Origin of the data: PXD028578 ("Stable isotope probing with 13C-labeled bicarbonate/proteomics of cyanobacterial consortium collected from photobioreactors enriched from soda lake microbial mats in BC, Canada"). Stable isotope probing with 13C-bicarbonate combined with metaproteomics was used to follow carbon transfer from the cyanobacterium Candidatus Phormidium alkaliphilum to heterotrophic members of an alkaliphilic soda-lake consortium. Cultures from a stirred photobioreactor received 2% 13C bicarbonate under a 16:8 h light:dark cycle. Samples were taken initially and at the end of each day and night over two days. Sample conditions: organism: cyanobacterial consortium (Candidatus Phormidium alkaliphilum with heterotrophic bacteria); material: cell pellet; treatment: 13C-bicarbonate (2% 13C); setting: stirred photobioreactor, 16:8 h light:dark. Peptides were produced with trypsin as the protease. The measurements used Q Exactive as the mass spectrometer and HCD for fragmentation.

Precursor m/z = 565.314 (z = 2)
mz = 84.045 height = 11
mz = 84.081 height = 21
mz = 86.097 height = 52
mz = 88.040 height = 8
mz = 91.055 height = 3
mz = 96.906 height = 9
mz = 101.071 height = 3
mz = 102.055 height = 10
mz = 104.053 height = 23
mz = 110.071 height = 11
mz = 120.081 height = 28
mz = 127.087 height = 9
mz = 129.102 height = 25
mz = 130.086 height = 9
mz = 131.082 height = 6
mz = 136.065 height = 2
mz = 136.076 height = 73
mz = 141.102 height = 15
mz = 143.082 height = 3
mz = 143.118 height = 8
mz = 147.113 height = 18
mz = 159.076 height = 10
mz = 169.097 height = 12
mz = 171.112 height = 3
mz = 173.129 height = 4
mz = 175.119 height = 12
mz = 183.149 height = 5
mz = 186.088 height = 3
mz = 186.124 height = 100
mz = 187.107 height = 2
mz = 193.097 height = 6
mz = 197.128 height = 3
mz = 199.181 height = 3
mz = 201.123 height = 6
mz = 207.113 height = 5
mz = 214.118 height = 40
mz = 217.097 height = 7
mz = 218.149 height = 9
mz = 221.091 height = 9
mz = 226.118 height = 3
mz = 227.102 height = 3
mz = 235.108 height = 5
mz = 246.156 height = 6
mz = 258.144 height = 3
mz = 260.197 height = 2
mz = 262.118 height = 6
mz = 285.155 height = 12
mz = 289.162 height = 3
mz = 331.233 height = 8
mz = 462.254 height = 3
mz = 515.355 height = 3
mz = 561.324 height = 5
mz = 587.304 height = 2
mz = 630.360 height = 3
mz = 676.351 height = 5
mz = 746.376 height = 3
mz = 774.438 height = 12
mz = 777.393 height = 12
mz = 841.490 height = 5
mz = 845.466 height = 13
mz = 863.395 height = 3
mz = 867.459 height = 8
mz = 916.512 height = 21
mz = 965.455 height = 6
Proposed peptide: NVAAGSN[+0.9840]AIALK (probable, 95%)
Modified residues: deamidation on N7
Calculated mass: 1128.6139 Da
Explained intensity: 46%
Backbone bonds with an ion: 7 of 11
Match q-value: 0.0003
Precursor neutral mass: 1128.613 Da
Residues the ladder does not order: N1-V2, G5-N7, A8-I9
Fragment assignments: 84.081 Imm-K-NH3; 86.097 Imm-L/I; 129.102 y_1-H2O; 130.086 y_1-NH3; 147.113 y_1; 186.124 a_2; 214.118 b_2; 260.197 y_2; 285.155 b_3; 331.233 y_3; 515.355 y_5; 774.438 y_8; 845.466 y_9; 916.512 y_10